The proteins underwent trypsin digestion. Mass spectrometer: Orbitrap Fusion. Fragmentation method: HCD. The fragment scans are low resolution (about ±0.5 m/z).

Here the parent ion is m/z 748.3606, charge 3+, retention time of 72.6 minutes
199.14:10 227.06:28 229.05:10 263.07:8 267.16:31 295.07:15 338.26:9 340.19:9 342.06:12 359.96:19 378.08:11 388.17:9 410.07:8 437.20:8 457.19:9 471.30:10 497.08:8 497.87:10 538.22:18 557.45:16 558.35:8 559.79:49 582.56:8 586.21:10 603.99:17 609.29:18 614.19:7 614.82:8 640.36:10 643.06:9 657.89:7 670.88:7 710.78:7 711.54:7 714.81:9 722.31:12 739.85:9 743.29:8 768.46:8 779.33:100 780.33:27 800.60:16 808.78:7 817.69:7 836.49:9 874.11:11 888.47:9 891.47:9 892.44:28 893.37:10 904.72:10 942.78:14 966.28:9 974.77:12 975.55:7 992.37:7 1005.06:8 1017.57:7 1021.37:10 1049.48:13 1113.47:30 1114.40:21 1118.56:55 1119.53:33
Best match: FFDSFGDLSNPGAVM[+15.9949]GNPKVK
P(correct): 0.90
Chemical formula: C101H151N25O31S
Backbone bonds with an ion: 10 of 20
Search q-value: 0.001
Order not shown by the fragments: D3-S4, G6-D7, S9-N10, P11-G12, V14-N17, P18-V20
Assigned peaks:
199.14 10 ?
227.06 28 ?
229.05 10 ?
263.07 8 ?
267.16 31 a2
295.07 15 b2
338.26 9 ?
340.19 9 ?
342.06 12 ?
359.96 19 ?
378.08 11 ?
388.17 9 ?
410.07 8 b3 or y12(3+)
437.20 8 ?
457.19 9 ?
471.30 10 y4
497.08 8 b4
497.87 10 ?
538.22 18 ?
557.45 16 y11(2+)
558.35 8 ?
559.79 49 ?
582.56 8 ?
586.21 10 ?
603.99 17 ?
609.29 18 ?
614.19 7 ?
614.82 8 ?
640.36 10 ?
643.06 9 b12(2+)
657.89 7 y13(2+)
670.88 7 ?
710.78 7 ?
711.54 7 ?
714.81 9 y14(2+)
722.31 12 ?
739.85 9 ?
743.29 8 ?
768.46 8 ?
779.33 100 ?
780.33 27 ?
800.60 16 y16(2+)
808.78 7 ?
817.69 7 ?
836.49 9 ?
874.11 11 y17(2+)
888.47 9 y8
891.47 9 ?
892.44 28 ?
893.37 10 ?
904.72 10 ?
942.78 14 ?
966.28 9 ?
974.77 12 ?
975.55 7 ?
992.37 7 ?
1005.06 8 ?
1017.57 7 ?
1021.37 10 ?
1049.48 13 b20(2+)
1113.47 30 ?
1114.40 21 ?
1118.56 55 ?
1119.53 33 ?